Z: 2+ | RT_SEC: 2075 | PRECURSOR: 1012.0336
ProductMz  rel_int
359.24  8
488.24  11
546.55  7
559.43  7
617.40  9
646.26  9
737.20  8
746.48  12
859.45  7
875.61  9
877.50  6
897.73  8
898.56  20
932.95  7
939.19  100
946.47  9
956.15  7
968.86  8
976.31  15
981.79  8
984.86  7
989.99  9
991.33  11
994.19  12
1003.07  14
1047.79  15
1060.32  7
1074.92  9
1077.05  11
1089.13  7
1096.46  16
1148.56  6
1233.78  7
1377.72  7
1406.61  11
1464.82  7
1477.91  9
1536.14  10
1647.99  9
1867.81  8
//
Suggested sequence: [TMT6plex]-EEASGSSVTAEEAK[Acetyl]K[TMT6plex]
Confidence in the match: 99%
Mods: a TMT 6/10/11-plex tag on the N-terminus, acetylation on K14 and a TMT 6/10/11-plex tag on K15 | Elemental formula: C79[13C]8H145N19[15N]2O33 | Calculated mass: 2022.0523 Da | Cleavages seen: 12 of 14 | Protein's organism: Homo sapiens | Observed mass: 2022.053 Da | Order not fixed by the main ion series: E1-E2, G5-S6
Annotated peaks: 546.55 (y(2)) | 617.40 (y(3)) | 746.48 (y(4)) | 875.61 (y(5)) | 946.47 (y(6)) | 1047.79 (y(7)) | 1233.78 (y(9)) | 1377.72 (y(11)) | 1464.82 (y(12)) | 488.24 (b(2)) | 559.43 (b(3)) | 646.26 (b(4)) | 877.50 (b(7)) | 976.31 (b(8)) | 1148.56 (b(10)) | 1406.61 (b(12)) | 1477.91 (b(13)) | 1647.99 (b(14)) | 859.45 (b(7)-H2O) | 1003.07 (prec-H2O++)

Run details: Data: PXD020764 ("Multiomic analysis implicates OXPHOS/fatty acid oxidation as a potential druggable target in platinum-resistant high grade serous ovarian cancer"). Organism: Homo sapiens. Proteins were digested with trypsin. The instrument in this experiment was Orbitrap Fusion; ions were fragmented by CID. Fragment tolerance: 0.5 m/z.